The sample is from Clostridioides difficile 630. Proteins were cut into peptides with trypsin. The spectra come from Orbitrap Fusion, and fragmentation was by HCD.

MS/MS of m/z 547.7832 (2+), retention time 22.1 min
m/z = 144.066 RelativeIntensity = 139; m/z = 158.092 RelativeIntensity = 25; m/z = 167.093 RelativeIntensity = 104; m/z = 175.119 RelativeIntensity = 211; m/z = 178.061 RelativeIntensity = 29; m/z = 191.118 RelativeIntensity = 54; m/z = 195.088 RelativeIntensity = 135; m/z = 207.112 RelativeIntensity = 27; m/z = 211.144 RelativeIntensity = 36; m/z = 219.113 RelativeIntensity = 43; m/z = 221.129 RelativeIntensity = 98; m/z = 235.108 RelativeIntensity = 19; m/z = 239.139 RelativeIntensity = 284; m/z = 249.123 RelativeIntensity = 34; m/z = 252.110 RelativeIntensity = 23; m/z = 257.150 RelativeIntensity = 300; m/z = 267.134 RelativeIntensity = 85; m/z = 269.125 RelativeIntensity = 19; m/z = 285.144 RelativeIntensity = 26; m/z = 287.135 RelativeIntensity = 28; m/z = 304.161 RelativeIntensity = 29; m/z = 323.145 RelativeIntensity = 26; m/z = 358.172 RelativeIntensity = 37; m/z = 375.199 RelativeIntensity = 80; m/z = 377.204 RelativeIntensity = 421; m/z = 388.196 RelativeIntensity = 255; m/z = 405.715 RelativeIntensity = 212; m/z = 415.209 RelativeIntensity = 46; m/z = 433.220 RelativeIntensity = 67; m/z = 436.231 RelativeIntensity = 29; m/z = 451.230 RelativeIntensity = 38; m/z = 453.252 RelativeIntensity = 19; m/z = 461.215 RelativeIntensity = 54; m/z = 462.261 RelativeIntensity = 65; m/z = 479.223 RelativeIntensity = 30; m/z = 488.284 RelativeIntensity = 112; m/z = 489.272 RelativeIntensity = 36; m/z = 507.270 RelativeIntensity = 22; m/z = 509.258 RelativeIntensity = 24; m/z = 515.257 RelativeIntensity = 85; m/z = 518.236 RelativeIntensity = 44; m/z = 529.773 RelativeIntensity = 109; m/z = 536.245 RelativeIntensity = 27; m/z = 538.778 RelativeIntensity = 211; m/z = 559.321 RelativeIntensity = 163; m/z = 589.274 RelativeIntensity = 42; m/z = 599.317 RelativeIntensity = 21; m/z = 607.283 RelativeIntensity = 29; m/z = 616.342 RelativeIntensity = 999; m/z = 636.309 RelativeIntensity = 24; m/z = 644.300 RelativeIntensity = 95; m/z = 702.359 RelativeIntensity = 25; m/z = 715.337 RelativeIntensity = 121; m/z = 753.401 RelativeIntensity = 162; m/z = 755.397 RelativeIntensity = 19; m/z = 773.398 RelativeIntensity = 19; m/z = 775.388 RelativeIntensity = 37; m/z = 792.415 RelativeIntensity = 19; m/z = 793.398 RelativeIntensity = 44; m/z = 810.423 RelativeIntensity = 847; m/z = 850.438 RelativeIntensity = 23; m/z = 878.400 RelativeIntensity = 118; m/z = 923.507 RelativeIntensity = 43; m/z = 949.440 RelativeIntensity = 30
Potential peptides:
* (ac)-EIGHGALAER (very likely, 90%)
Modified residues: acetylation on the N-terminus
Chemical formula: C46H75N15O16
Calculated mass: 1093.5516 Da
Precursor mass error: +0.2 ppm
Share of listed intensity explained: 73%
Bond coverage: 9 of 9
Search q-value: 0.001
Protein: Polyribonucleotide nucleotidyltransferase (pnp, Q18BI4)
Protein positions: 402-411
Taxon: Clostridioides difficile
Observed mass: 1093.552 Da
Peak assignments: [(616.342, "y6"), (810.423, "y8"), (377.204, "y7 2+"), (257.150, "a2"), (405.715, "y8 2+"), (175.119, "y1"), (538.778, "parent-H2O 2+"), (559.321, "y5"), (753.401, "y7"), (144.066, "a1"), (195.088, "int(GH)"), (488.284, "y4"), (167.093, "int(GH-CO)"), (267.134, "b2-H2O"), (375.199, "y3"), (462.261, "y9 2+"), (461.215, "b4-H2O"), (518.236, "b5-H2O"), (793.398, "y8-NH3"), (923.507, "y9"), (589.274, "b6-H2O"), (451.230, "a4"), (358.172, "y3-NH3"), (479.223, "b4"), (607.283, "b6"), (304.161, "y2"), (287.135, "y2-NH3"), (536.245, "b5"), (285.144, "b2"), (323.145, "int(GHGA)"), (702.359, "b7-H2O"), (158.092, "y1-NH3"), (252.110, "int(GHG)"), (599.317, "y6-NH3"), (773.398, "b8-H2O"), (792.415, "y8-H2O"), (453.252, "y9-H2O 2+")]